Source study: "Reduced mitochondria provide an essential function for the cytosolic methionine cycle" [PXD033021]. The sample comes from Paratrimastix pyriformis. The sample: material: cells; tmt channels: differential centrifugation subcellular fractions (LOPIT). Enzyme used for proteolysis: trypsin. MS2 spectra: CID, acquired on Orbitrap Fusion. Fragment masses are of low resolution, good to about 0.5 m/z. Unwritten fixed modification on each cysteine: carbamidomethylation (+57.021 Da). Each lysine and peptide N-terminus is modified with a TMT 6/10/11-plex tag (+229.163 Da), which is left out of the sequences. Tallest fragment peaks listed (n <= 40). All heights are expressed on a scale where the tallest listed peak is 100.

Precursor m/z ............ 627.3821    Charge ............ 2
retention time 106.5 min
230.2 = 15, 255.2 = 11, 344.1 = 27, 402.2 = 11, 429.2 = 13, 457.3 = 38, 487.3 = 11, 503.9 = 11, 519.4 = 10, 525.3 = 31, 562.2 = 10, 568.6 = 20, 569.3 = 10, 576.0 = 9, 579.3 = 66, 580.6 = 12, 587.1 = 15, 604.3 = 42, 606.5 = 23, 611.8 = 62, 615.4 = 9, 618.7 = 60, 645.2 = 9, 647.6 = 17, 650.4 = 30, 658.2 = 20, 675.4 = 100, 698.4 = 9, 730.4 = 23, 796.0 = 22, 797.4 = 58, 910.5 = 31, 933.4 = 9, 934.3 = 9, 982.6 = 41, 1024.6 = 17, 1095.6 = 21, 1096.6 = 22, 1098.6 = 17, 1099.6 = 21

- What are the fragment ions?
  y5 579.3
y6 +A 650.4
y7 +F 797.4
y8 +L 910.5
b1 +N 344.1
b2 +L 457.3
b3 +F 604.3
b4 +A 675.4
b7 +PPL 982.6
a2 429.2
p-18^2 618.7

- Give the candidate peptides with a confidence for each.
  NLFAPPLPR
Estimated confidence: confident
Runners-up: nothing close

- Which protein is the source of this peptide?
  Transmembrane protein 115 (PAPYR_2279, A0ABQ8UQ02), residues 4 to 12.